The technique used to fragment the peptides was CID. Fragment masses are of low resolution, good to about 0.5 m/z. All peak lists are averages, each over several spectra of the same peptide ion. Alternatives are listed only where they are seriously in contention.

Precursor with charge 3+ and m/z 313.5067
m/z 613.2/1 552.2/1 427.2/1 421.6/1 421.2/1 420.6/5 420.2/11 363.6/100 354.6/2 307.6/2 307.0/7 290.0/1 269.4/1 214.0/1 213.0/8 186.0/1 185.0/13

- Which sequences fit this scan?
  1. VILGEHDR [confident, 99%]

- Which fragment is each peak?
  363.6 -> y6^2, 185.0 -> a2, 420.2 -> y7^2, 213.0 -> b2, 307.0 -> y5^2, 613.2 -> y5